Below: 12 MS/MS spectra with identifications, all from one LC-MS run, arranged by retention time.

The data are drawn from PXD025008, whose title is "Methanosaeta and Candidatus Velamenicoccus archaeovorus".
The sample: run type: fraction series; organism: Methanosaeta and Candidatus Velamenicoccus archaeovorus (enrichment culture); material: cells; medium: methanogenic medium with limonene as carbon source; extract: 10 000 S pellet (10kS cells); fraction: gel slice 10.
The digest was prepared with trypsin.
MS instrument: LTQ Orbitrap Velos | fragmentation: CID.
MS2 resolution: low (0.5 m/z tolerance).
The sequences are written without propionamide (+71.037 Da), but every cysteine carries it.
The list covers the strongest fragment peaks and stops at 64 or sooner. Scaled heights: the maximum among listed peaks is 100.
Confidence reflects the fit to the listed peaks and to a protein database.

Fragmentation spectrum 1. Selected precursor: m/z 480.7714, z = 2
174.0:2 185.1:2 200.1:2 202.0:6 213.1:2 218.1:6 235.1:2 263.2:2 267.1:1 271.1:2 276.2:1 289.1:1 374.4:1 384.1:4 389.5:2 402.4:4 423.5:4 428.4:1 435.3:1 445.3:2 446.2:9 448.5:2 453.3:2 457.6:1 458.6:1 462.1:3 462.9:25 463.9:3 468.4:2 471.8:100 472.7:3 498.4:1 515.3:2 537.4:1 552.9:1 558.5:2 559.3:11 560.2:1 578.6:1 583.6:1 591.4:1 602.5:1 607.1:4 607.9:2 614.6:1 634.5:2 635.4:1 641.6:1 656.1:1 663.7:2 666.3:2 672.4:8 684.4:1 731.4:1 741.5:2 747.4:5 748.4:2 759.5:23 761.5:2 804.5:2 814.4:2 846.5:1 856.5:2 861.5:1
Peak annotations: {"y4": 446.2, "y5 +I": 559.3, "y6 +L": 672.4, "y7 +S": 759.5, "b2 +NS": 202.0, "b5 +SLI": 515.3, "y7-H2O": 741.5, "b2-NH3": 185.1, "b4-H2O": 384.1, "precursor-H2O++": 471.8, "y5 13C": 560.2}
First choice: NSSLIGLEK
Conf.: 99%
Modified residues: none; Precursor error: -0.5 ppm

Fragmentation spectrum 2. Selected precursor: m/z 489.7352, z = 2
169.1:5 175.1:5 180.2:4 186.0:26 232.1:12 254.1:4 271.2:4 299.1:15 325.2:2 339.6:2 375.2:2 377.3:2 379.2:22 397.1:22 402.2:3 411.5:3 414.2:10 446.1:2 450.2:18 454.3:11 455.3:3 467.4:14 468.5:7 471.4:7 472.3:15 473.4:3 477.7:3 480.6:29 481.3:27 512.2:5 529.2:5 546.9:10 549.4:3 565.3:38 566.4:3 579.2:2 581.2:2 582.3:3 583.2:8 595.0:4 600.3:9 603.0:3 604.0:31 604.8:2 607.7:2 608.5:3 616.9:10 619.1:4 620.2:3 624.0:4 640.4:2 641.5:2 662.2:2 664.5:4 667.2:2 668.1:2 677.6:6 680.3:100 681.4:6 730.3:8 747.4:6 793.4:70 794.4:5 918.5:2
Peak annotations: {"y1 +R": 175.1, "y2 +G": 232.1, "y3 +F": 379.2, "y4 +A": 450.2, "y5 +D": 565.3, "y6 +D": 680.3, "y7 +I": 793.4, "y8++ +N": 454.3, "b2 +AN": 186.0, "b3 +I": 299.1, "b4 +D": 414.2, "b5 +D": 529.2, "b6 +A": 600.3, "b7 +F": 747.4, "y6-H2O": 662.2, "b2-NH3": 169.1, "b5-NH3": 512.2, "b6-H2O": 582.3, "b6-NH3": 583.2, "b7-NH3": 730.3, "a3": 271.2, "b4-NH3 or y7++": 397.1, "precursor-H2O++": 480.6, "y5 13C": 566.4, "y6 13C": 681.4, "y7 13C": 794.4}
First choice: ANIDDAFGR
Conf.: 99%
Modified residues: none; Precursor error: -0.8 ppm

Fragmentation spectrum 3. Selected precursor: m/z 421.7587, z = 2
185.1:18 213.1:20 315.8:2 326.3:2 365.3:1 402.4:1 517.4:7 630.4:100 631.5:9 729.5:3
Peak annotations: {"y3 +NIR": 402.4, "y4 +D": 517.4, "y5 +L": 630.4, "y5++": 315.8, "y6 +V": 729.5, "b2 +IV": 213.1, "b3 +L": 326.3, "a2": 185.1, "y5 13C": 631.5}
First choice: IVLDNIR
Conf.: 99%
Modified residues: none; Precursor error: +0.8 ppm

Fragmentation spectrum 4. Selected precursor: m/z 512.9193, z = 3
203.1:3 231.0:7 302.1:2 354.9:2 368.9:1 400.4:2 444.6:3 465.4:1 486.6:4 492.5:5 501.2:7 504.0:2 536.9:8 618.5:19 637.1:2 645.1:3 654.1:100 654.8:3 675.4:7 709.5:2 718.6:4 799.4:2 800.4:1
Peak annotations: {"y8++": 486.6, "y9++ +T": 536.9, "y10++ +Y": 618.5, "y11++ +A": 654.1, "y12++ +E": 718.6, "b2 +TE": 231.0, "a2": 203.1}
First choice: TEAYTQVHVFGER
Conf.: 90%
Modified residues: none; Precursor error: -0.5 ppm

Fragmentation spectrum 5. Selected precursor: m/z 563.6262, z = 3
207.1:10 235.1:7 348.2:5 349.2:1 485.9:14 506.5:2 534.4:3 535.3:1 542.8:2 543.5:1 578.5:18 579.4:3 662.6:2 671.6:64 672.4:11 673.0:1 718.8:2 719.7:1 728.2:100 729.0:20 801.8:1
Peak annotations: {"y9++": 542.8, "y10++ +A": 578.5, "y11++ +W": 671.6, "y12++ +L": 728.2, "b2 +SF": 235.1, "b3 +L": 348.2, "b4 +W": 534.4, "a2": 207.1, "b4 13C": 535.3}
First choice: SFLWALETEKEHAK
Conf.: 90%
Modified residues: none; Precursor error: -0.1 ppm

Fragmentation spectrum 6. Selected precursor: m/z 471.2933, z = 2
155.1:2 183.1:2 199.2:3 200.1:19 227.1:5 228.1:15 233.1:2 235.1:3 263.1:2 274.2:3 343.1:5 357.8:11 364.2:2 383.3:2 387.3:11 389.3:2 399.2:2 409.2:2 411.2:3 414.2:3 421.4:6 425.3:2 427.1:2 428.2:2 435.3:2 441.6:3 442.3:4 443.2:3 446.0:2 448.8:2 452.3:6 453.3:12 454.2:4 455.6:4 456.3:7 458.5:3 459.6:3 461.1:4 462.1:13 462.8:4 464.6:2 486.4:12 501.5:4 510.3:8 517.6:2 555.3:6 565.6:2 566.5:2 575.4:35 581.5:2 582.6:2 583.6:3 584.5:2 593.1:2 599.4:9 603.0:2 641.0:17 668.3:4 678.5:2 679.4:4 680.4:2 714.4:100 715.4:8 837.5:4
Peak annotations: {"y2 +VR": 274.2, "y3 +I": 387.3, "y4 +V": 486.4, "y5 +L": 599.4, "y6 +D": 714.4, "y6++": 357.8, "y7++ +I": 414.2, "b2 +NI": 228.1, "b3 +D": 343.1, "b4 +L": 456.3, "b5 +V": 555.3, "a2": 200.1, "precursor-H2O++": 462.1, "y6 13C": 715.4}
First choice: NIDLVIVR
Conf.: 99%
Modified residues: none; Precursor error: +1.6 ppm

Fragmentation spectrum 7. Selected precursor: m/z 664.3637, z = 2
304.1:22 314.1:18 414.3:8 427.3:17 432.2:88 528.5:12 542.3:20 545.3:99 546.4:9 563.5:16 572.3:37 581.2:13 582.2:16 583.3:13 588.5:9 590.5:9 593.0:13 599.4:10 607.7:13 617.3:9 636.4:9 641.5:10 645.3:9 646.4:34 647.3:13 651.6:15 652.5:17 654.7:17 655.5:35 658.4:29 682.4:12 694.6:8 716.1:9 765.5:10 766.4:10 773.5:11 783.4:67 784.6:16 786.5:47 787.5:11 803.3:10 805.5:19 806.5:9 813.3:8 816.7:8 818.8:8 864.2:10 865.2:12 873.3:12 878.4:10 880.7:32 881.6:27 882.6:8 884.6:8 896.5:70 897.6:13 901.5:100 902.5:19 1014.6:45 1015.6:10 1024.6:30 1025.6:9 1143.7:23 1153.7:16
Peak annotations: {"y2 +ER": 304.1, "y3 +Q": 432.2, "y4 +L": 545.3, "y5 +I": 658.4, "y6 +Q": 786.5, "y7 +D": 901.5, "y8 +L": 1014.6, "y9 +E": 1143.7, "y9++": 572.3, "b3 +LAE": 314.1, "b4 +L": 427.3, "b5 +D": 542.3, "b7 +QI": 783.4, "b8 +L": 896.5, "b9 +Q": 1024.6, "b10 +E": 1153.7, "y7-NH3": 884.6, "b7-H2O": 765.5, "b8-H2O": 878.4, "precursor-H2O++": 655.5, "y4 13C": 546.4, "b7 13C": 784.6, "y6 13C": 787.5, "b8 13C": 897.6, "y7 13C": 902.5, "y8 13C": 1015.6, "b9 13C": 1025.6}
First choice: LAELDQILQER
Conf.: 99%
Modified residues: none; Precursor error: -1.1 ppm

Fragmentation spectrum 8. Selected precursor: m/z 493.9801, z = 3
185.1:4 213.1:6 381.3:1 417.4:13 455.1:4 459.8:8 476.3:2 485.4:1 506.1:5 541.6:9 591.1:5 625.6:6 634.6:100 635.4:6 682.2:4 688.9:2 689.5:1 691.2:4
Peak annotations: {"y9++": 506.1, "y10++ +A": 541.6, "y11++ +V": 591.1, "y12++ +S": 634.6, "y13++ +L": 691.2, "b2 +VL": 213.1, "y12-H2O++": 625.6, "y12-H2O+++": 417.4, "a2": 185.1}
First choice: VLSVAPLLAEAIKR
Conf.: 90%
Modified residues: none; Precursor error: +0.0 ppm

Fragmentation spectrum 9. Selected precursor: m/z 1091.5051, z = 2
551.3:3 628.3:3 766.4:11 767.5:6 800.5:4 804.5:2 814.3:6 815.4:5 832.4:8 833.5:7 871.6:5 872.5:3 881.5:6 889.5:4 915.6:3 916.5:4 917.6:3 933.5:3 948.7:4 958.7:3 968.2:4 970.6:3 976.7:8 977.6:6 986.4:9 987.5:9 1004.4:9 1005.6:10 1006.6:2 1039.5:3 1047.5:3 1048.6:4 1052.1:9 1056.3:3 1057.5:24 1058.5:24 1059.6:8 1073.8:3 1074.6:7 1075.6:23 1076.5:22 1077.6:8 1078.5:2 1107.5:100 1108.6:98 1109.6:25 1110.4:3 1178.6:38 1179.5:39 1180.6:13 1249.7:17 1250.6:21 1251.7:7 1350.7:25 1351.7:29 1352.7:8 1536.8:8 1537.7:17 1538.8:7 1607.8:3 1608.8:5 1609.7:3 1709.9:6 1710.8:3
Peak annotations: {"y4": 551.3, "y6 +SQ": 766.4, "y7 +D": 881.5, "y9 +PE": 1107.5, "y10 +A": 1178.6, "y11 +A": 1249.7, "y12 +T": 1350.7, "y13 +W": 1536.8, "y14 +A": 1607.8, "b7": 832.4, "b8 +T": 933.5, "b9 +A": 1004.4, "b10 +A": 1075.6, "b6-H2O": 628.3, "b7-H2O": 814.3, "b8-H2O": 915.6, "b8-NH3": 916.5, "b9-H2O": 986.4, "b10-H2O": 1057.5, "b10-NH3": 1058.5, "y6 13C": 767.5, "b8-NH3 13C": 917.6, "b10-NH3 13C": 1059.6}
First choice: VMGWTAWTAAPEDSQFQTR
Conf.: 99%
Modified residues: none; Precursor error: +0.3 ppm

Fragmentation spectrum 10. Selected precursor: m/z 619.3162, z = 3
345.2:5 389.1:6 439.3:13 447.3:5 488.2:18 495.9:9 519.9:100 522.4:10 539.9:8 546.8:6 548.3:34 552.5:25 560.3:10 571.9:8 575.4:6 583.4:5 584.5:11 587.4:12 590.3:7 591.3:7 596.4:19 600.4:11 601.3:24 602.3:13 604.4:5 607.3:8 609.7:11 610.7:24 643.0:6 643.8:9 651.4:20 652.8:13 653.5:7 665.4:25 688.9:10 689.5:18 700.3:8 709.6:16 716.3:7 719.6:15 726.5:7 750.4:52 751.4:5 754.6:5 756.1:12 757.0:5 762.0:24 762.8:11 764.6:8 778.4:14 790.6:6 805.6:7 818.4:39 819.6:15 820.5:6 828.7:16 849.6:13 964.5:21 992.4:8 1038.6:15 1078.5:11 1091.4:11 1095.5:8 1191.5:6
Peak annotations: {"y3 +YEK": 439.3, "y5 +LI": 665.4, "y6 +I": 778.4, "y8 +PY": 1038.6, "y8++": 519.9, "y9++ +E": 584.5, "y13++": 790.6, "b4": 447.3, "b5 +I": 560.3, "b6++ +E": 345.2, "b7 +E": 818.4, "b9 +PY": 1078.5, "b9++": 539.9, "b10 +I": 1191.5, "b10++": 596.4, "b11++ +L": 652.8, "b12++ +I": 709.6, "y9-H2O++": 575.4, "b10-H2O++": 587.4, "b11-H2O++": 643.8}
First choice: M[Oxidation]EAVIEEPYILIYEK
Conf.: 99%
Modified residues: oxidation on M1; Precursor error: -3.1 ppm

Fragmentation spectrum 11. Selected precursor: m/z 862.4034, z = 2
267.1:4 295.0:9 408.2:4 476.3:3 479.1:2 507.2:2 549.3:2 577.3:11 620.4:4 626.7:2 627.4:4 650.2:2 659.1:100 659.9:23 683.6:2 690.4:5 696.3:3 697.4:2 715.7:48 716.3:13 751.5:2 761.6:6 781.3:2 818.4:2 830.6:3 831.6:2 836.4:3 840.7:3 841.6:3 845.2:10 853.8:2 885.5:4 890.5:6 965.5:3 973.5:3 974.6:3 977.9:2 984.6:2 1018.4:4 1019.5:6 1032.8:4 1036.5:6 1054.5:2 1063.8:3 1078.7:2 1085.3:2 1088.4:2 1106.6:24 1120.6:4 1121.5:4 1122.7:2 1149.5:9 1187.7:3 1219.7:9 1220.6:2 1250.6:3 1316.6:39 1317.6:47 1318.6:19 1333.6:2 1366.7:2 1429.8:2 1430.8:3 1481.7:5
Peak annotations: {"y5": 549.3, "y6 +F": 696.3, "y8 +NY": 973.5, "y9 +M[Oxidation]": 1120.6, "y10 +V": 1219.7, "y11 +P": 1316.6, "y11++": 659.1, "y12++ +L": 715.7, "b2 +FF": 295.0, "b3 +L": 408.2, "b12-H2O": 1430.8, "a2": 267.1, "y10 13C": 1220.6}
First choice: FFLPVM[Oxidation]NYFSDAEK
Conf.: 98%
Modified residues: oxidation on M6; Precursor error: -2.4 ppm

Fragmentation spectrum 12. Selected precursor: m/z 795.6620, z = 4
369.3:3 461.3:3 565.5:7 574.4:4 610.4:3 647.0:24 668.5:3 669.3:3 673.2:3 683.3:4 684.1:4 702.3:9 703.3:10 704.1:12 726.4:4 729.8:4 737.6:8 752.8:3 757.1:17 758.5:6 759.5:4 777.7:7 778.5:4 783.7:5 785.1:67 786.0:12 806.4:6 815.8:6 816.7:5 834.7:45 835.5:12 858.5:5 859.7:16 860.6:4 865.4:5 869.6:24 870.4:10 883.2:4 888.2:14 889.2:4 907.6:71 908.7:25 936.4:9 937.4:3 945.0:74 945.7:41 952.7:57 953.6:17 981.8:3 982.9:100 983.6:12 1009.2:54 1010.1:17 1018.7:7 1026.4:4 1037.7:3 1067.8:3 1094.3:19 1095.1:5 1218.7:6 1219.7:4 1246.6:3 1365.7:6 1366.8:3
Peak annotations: {"y10++": 565.5, "y11++ +Y": 647.0, "y12++ +L": 703.3, "y13++ +Y": 785.1, "y14++ +V": 834.7, "y16++ +FF": 981.8, "y22+++": 869.6, "y25+++ +ILL": 982.9, "b4": 461.3, "b11": 1218.7, "b12 +F": 1365.7, "b13++ +F": 757.1, "b14++ +V": 806.4, "b15++ +Y": 888.2, "y18-H2O++": 1094.3, "y23+++ or y15++": 907.6, "b11 13C": 1219.7, "b12 13C": 1366.8}
First choice: AYILLDQSADKFFVYLYPQNESADLKK
Conf.: 99%
Modified residues: none; Precursor error: -1.2 ppm